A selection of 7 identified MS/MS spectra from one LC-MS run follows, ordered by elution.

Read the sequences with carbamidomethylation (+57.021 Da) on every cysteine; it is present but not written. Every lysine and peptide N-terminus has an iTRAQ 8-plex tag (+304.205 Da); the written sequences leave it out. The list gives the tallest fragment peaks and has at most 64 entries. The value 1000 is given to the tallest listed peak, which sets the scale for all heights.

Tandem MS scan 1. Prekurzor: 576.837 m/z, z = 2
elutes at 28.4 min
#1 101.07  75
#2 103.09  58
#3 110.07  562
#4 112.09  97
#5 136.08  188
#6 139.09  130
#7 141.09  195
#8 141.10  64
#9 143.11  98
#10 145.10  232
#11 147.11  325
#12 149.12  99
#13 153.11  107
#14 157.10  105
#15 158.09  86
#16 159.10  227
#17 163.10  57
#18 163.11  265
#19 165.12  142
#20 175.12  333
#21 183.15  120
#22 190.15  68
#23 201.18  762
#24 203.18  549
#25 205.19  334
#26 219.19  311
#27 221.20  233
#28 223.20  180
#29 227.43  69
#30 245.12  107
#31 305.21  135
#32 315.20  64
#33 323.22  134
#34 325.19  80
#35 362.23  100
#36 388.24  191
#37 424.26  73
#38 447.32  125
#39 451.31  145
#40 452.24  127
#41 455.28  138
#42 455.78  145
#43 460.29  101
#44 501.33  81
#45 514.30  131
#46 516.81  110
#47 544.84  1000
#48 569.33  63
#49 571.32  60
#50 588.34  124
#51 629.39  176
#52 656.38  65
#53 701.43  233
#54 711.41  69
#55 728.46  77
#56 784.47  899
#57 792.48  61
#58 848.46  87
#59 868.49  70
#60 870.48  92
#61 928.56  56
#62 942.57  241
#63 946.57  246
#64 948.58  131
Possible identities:
1. M(+15.99)IQVVSR | strong
Monoisotopic mass: 1151.6639 Da; Matched intensity: 23%; Bond coverage: 4 of 6; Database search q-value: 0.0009; Measured neutral mass: 1151.659 Da; Order not fixed by the main ion series: V4-S6
Peaks accounted for: immonium Q at 101.07, immonium R-NH3 at 112.09, y1-NH3 at 158.09, y1 at 175.12, y2-NH3 at 245.12, a1 at 424.26, b1 at 452.24, y4 at 460.29, b2-CH4SO at 501.33, precursor-CH4SO^2+ at 544.84, y5-NH3 at 571.32, y5 at 588.34, b3-CH4SO at 629.39, y6 at 701.43, b4-CH4SO at 728.46

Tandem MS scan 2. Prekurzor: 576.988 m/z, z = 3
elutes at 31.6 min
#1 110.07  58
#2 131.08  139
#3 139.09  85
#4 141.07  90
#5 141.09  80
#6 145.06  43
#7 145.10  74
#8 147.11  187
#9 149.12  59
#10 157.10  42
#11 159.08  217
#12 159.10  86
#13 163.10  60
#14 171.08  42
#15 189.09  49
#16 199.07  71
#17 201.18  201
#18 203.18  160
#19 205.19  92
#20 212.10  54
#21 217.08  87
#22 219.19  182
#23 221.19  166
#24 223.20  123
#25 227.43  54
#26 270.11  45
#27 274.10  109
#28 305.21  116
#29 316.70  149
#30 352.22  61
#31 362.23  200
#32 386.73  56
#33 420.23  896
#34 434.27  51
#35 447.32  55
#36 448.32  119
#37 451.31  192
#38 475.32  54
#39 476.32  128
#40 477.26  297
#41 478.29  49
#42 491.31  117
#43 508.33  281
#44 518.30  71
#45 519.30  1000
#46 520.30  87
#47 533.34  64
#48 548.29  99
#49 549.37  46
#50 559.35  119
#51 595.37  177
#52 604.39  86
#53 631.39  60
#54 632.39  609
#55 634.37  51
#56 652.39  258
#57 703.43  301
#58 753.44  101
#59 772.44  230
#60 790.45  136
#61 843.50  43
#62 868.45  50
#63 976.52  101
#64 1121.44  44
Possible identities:
1. DVLASADTGSGK | very strong
Monoisotopic mass: 1727.9515 Da; Matched intensity: 59%; Bond coverage: 11 of 11; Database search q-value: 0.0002; Measured neutral mass: 1727.942 Da; Order not fixed by the main ion series: none
Peaks accounted for: internal-AS-CO at 131.08, internal-GS at 145.06, internal-AS at 159.08, internal-DT-CO at 189.09, internal-DT-H2O at 199.07, internal-DT at 217.08, internal-SAD at 274.10, tag ion at 305.21, b1 at 420.23, y1 at 451.31, a2 at 491.31, y2 at 508.33, b2 at 519.30, y3 at 595.37, a3 at 604.39, b3 at 632.39, y4-H2O at 634.37, y4 at 652.39, b4 at 703.43, y5 at 753.44, b5-H2O at 772.44, b5 at 790.45, b6-H2O at 843.50, y6 at 868.45, b7 at 976.52

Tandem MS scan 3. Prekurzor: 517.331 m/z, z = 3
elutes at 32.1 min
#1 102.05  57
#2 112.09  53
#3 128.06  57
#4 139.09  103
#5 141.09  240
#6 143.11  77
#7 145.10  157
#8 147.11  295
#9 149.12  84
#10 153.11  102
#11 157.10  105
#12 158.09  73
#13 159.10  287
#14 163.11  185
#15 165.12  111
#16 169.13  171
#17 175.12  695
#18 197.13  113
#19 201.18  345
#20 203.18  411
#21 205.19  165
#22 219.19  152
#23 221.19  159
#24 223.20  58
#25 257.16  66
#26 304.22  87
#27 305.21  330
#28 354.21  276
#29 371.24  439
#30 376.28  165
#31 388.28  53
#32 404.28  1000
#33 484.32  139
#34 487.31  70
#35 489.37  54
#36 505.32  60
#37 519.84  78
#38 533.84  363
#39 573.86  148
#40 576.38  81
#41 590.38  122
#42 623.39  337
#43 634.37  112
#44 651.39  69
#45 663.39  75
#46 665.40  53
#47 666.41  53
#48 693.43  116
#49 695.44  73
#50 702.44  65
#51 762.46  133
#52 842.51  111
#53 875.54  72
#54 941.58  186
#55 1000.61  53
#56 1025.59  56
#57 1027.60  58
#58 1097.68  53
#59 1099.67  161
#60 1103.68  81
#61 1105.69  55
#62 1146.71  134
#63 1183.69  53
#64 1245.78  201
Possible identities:
1. VTEKIPVR | very strong
Monoisotopic mass: 1548.9813 Da; Matched intensity: 40%; Bond coverage: 6 of 7; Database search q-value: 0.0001; Measured neutral mass: 1548.971 Da; Order not fixed by the main ion series: P6-V7
Peaks accounted for: immonium E at 102.05, immonium R-NH3 at 112.09, y1-NH3 at 158.09, y1 at 175.12, y2-NH3 at 257.16, y3-NH3 at 354.21, y3 at 371.24, a1 at 376.28, b1 at 404.28, y4 at 484.32, b2-H2O at 487.31, b2 at 505.32, b4^2+ at 533.84, y7^2+ at 573.86, b5^2+ at 590.38, b3 at 634.37, internal-TEK at 663.39, y7 at 1146.71

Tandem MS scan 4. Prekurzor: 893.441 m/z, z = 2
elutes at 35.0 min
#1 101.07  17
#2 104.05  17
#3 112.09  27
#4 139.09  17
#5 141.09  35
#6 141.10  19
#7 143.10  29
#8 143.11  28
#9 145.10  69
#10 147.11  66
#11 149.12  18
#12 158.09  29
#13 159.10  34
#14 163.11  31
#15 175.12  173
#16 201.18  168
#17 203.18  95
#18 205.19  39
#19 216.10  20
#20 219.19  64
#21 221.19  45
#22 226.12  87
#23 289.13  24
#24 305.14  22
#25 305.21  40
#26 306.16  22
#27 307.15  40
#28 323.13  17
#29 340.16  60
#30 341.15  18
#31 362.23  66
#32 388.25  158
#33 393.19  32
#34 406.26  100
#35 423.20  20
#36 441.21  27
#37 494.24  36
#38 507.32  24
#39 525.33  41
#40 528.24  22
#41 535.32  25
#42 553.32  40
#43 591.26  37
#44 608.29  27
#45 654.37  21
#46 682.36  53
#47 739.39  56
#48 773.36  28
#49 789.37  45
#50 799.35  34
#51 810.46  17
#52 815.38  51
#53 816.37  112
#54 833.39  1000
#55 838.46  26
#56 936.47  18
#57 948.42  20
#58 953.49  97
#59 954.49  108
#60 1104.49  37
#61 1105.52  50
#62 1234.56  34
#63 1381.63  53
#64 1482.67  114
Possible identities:
1. TFEGVDPQNTSMR | very strong
Monoisotopic mass: 1784.8670 Da; Matched intensity: 62%; Bond coverage: 11 of 12; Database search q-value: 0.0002; Organism: Capra hircus; Measured neutral mass: 1784.867 Da; Order not fixed by the main ion series: P7-Q8
Peaks accounted for: immonium Q at 101.07, immonium M at 104.05, immonium R-NH3 at 112.09, y1-NH3 at 158.09, y1 at 175.12, internal-NT at 216.10, internal-PQ at 226.12, y2-NH3 at 289.13, y2 at 306.16, internal-PQN at 340.16, y3 at 393.19, b1 at 406.26, internal-PQNT at 441.21, y4 at 494.24, a2 at 525.33, internal-PQNTS at 528.24, b2-H2O at 535.32, b2 at 553.32, y5-NH3 at 591.26, y5 at 608.29, a3 at 654.37, b3 at 682.36, b4 at 739.39, a5 at 810.46, y7-H2O at 815.38, y7-NH3 at 816.37, y7 at 833.39, b5 at 838.46, y8 at 948.42, b6 at 953.49, b6 isotope at 954.49, y10 at 1104.49

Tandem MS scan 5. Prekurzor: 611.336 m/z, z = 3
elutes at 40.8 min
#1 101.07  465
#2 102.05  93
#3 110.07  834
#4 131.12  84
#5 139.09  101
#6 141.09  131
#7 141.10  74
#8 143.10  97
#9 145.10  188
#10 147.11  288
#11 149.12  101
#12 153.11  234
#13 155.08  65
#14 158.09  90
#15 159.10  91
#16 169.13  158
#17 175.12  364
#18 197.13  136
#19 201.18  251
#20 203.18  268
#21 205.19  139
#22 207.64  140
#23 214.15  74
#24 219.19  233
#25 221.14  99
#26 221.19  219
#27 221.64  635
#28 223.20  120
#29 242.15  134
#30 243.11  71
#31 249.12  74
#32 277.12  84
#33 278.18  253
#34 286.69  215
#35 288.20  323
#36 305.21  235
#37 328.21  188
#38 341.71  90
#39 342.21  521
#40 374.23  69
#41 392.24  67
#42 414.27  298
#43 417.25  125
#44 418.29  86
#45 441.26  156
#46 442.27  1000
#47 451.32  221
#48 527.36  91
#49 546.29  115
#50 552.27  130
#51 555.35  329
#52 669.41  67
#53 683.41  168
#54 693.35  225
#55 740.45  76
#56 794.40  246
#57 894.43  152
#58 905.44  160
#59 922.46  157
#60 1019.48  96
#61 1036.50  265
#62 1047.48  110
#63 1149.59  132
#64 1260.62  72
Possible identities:
1. HLQINQTFEELR | very strong
Monoisotopic mass: 1830.9895 Da; Matched intensity: 61%; Bond coverage: 11 of 11; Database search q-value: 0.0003; Measured neutral mass: 1830.986 Da; Order not fixed by the main ion series: none
Peaks accounted for: immonium Q at 101.07, immonium E at 102.05, immonium H at 110.07, y1-NH3 at 158.09, y1 at 175.12, internal-LQ-CO at 214.15, b1^2+ at 221.64, internal-LQ at 242.15, internal-NQ at 243.11, internal-TF at 249.12, internal-FE at 277.12, b2^2+ at 278.18, y2 at 288.20, tag ion at 305.21, b3^2+ at 342.21, a1 at 414.27, y3 at 417.25, b1 at 442.27, a2 at 527.36, y4 at 546.29, b2 at 555.35, b3 at 683.41, y5 at 693.35, y6 at 794.40, y7-NH3 at 905.44, y7 at 922.46, y8-NH3 at 1019.48, y8 at 1036.50, y9 at 1149.59, y10-NH3 at 1260.62

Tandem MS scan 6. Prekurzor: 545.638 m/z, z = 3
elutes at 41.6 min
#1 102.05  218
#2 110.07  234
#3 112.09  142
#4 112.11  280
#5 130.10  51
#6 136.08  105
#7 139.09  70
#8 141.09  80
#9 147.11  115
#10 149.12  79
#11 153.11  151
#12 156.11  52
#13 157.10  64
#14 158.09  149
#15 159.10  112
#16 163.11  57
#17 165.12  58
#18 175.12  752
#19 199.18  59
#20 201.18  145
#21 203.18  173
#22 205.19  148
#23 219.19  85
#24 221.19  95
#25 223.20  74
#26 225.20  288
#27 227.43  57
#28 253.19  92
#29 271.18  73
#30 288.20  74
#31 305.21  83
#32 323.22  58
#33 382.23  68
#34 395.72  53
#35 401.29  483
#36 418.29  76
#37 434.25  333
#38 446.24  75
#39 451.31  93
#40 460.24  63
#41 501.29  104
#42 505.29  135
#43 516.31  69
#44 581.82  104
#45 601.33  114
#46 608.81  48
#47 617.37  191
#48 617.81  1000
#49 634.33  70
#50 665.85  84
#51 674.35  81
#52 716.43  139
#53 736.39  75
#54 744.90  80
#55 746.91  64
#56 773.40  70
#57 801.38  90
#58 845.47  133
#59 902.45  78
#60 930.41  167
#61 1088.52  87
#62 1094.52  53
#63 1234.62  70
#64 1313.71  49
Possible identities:
1. EAEREVTDLLR | very strong
Monoisotopic mass: 1633.8942 Da; Matched intensity: 54%; Bond coverage: 10 of 10; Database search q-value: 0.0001; Measured neutral mass: 1633.892 Da; Order not fixed by the main ion series: none
Peaks accounted for: immonium E at 102.05, immonium R-NH3 at 112.09, y1-NH3 at 158.09, y1 at 175.12, y2-NH3 at 271.18, y2 at 288.20, b4^2+ at 395.72, y3 at 401.29, b1 at 434.25, b5^2+ at 460.24, y8^2+ at 501.29, b2 at 505.29, y4 at 516.31, y10^2+ at 601.33, b8-H2O^2+ at 608.81, y5 at 617.37, b8^2+ at 617.81, b3 at 634.33, b9-NH3^2+ at 665.85, b9^2+ at 674.35, y6 at 716.43, b4-NH3 at 773.40, y7 at 845.47, b5-NH3 at 902.45, b8 at 1234.62

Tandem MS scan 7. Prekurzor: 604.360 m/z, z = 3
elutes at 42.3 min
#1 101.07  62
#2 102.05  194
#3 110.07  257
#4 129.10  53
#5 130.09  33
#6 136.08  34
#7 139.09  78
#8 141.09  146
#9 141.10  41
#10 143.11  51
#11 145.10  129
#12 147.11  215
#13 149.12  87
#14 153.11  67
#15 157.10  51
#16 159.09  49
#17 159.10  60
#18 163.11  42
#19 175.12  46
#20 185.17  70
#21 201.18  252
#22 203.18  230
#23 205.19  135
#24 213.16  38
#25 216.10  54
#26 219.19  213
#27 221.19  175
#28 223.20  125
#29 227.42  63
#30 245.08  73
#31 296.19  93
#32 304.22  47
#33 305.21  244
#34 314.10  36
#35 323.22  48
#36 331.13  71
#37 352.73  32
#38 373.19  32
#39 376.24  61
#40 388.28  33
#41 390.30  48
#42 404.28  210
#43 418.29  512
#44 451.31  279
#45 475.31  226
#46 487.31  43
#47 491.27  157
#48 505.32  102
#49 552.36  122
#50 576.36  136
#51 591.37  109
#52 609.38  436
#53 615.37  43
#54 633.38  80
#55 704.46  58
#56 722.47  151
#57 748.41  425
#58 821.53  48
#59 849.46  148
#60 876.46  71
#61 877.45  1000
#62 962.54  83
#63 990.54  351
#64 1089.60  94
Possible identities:
1. LSQDEIVLGTK | very strong
Monoisotopic mass: 1810.0661 Da; Matched intensity: 56%; Bond coverage: 10 of 10; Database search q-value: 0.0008; Measured neutral mass: 1810.058 Da; Order not fixed by the main ion series: none
Peaks accounted for: immonium Q at 101.07, immonium E at 102.05, internal-IV-CO at 185.17, internal-IV at 213.16, internal-SQ at 216.10, y3-H2O^2+ at 296.19, tag ion at 305.21, y4-H2O^2+ at 352.73, a1 at 390.30, b1 at 418.29, y1 at 451.31, b2-H2O at 487.31, b2 at 505.32, y2 at 552.36, y3-H2O at 591.37, y3 at 609.38, b3-H2O at 615.37, b3 at 633.38, y4-H2O at 704.46, y4 at 722.47, b4 at 748.41, y5 at 821.53, a5 at 849.46, b5 at 877.45, a6 at 962.54, b6 at 990.54, b7 at 1089.60

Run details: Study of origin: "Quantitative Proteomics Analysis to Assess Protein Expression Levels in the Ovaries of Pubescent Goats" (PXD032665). The sample is from Capra hircus. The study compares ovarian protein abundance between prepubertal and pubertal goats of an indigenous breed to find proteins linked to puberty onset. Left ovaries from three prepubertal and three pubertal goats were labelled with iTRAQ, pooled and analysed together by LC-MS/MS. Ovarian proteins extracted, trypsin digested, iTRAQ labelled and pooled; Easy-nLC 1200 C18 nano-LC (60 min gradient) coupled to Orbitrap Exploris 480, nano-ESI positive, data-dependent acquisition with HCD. The sample: strain: Anhui white goat; material: ovary; itraq mix: prepubertal and pubertal ovaries. Digest: trypsin.